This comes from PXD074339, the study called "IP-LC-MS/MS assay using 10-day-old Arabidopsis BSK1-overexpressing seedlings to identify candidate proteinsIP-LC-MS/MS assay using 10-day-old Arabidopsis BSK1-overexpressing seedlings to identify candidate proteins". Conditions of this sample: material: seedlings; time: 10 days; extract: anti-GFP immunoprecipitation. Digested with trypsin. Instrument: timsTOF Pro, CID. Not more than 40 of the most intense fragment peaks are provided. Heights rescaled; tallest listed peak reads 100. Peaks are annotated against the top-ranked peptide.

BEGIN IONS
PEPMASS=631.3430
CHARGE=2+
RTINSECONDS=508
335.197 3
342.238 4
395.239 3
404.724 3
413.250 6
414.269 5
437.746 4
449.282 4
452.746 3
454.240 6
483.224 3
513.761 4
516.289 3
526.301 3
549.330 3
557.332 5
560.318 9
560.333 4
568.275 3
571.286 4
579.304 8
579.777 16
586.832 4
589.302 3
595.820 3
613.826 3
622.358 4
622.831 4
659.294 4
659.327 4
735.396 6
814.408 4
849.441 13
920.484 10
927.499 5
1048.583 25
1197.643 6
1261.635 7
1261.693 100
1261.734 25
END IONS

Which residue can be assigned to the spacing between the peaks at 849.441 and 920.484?
The peaks are 71.043 apart, matching alanine (A) with residue mass 71.037.

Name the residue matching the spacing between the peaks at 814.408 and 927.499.
Observed 113.091, residue mass 113.084, matched to leucine or isoleucine (L/I).

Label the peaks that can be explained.
335.197 = y3 +STK, 549.330 = y5 +TI, 735.396 = y7 +GE, 849.441 = y8 +N, 920.484 = y9 +A, 1048.583 = y10 +K, 560.318 = y11²⁺ +A, 595.820 = y12²⁺ +A, 413.250 = b5, 814.408 = b9, 927.499 = b10 +I, 586.832 = y12-H2O²⁺, 395.239 = b5-H2O, 622.831 = p-NH3²⁺, 1261.693 = p

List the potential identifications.
- AAAKANGETISTK | confident

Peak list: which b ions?
b5, b9 and b10.

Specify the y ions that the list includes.
y3, y5, y7, y8, y9, y10, y11 and y12.